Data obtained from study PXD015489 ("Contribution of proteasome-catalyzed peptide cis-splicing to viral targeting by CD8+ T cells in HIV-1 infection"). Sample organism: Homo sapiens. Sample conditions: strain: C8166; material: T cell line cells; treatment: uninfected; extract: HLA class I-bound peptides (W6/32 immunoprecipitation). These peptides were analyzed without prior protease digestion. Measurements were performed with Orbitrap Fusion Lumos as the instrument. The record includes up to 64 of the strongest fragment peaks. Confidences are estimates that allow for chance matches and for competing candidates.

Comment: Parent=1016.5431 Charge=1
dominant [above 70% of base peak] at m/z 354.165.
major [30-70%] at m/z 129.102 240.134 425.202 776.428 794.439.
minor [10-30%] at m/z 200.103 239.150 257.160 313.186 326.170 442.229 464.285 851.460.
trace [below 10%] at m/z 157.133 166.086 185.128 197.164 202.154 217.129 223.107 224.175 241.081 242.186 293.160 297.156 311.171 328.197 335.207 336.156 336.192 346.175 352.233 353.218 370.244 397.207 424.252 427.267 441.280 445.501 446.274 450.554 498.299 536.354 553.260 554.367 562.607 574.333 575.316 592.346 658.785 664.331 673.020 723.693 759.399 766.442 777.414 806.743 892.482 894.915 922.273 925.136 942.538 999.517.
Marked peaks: [(157.133, "internal LA-CO"), (166.086, "y1"), (185.128, "internal LA"), (200.103, "internal AQ"), (223.107, "y2"), (241.081, "b2"), (242.186, "internal KL"), (257.160, "internal QK"), (313.186, "internal LAQ"), (326.170, "a3"), (328.197, "internal AQK"), (336.192, "y3"), (354.165, "b3"), (370.244, "internal QKL"), (397.207, "a4"), (425.202, "b4"), (427.267, "internal QKLG"), (441.280, "internal LAQK"), (442.229, "internal ELAQ"), (446.274, "y4-H2O"), (464.285, "y4"), (553.260, "b5"), (575.316, "y5-NH3"), (592.346, "y5"), (664.331, "b6-NH3"), (766.442, "a7"), (776.428, "b7-H2O"), (777.414, "b7-NH3"), (794.439, "b7"), (851.460, "b8"), (999.517, "precursor-NH3")]
What it could be:
- [Gln->pyro-Glu]-QELAQKLGF (99%)
Modifications: cyclisation to pyroglutamate on the N-terminus | Error: +1.9 ppm | Explained intensity: 74% | Bonds covered: 7 of 8 | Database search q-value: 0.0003 | Order taken from the database: Q1-E2